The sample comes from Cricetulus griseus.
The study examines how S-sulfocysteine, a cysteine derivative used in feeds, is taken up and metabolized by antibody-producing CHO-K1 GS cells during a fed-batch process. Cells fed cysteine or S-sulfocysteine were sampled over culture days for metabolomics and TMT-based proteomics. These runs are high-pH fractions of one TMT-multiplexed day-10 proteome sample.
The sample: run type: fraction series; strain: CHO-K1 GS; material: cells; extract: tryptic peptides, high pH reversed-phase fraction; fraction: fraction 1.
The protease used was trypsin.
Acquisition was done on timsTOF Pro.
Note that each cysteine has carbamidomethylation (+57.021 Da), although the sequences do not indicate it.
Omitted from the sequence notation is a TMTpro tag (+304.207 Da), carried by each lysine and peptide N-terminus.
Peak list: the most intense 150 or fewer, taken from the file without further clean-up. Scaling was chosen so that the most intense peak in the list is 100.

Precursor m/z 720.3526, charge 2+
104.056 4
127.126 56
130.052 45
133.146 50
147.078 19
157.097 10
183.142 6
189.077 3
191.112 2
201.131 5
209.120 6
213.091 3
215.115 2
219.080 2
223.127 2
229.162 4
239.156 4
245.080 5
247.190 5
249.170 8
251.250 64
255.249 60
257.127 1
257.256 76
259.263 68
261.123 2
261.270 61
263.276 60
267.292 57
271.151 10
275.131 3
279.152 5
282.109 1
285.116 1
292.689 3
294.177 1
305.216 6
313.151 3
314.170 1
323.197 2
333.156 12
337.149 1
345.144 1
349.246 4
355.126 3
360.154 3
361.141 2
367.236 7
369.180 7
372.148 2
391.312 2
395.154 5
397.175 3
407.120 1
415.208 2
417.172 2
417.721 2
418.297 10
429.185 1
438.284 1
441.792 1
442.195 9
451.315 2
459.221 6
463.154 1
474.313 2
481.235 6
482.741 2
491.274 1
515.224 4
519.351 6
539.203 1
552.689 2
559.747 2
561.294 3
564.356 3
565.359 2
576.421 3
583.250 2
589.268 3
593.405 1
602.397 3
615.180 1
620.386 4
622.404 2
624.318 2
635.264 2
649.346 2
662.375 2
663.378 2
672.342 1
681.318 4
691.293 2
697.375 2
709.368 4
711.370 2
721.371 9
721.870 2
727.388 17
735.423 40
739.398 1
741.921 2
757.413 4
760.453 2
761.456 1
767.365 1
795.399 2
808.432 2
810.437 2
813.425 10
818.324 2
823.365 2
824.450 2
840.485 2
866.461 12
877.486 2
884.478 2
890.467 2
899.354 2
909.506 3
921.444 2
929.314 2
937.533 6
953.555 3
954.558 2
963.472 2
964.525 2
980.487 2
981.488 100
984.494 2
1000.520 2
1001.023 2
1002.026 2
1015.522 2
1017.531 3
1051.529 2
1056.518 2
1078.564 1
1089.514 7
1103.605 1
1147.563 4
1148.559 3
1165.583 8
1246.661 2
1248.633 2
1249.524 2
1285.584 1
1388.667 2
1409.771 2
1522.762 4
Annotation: 147.078 = y1 +Q | 275.131 = y2 +Q | 459.221 = y4 +PS | 418.297 = b1 +L | 519.351 = b2 +T | 620.386 = b3 +T | 735.423 = b4 +D | 866.461 = b5 +M | 981.488 = b6 +D | 1165.583 = b8 +PS | 257.127 = y2-H2O | 345.144 = y3-NH3 | 442.195 = y4-NH3 | 963.472 = b6-H2O | 1147.563 = b8-H2O | 313.151 = int. PSQ | 305.216 = tag ion | 127.126 = reporter | 133.146 = reporter | 1148.559 = b8-H2O isotope
Suggested sequence: LTTDMDPSQQ [99%]
PTMs: only the fixed ones | Molecular formula: C53[13C]7H99N13[15N]2O23S | Theoretical neutral mass: 1438.6934 Da | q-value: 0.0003 | Measured neutral mass: 1438.691 Da | Order not shown by the fragments: P7-S8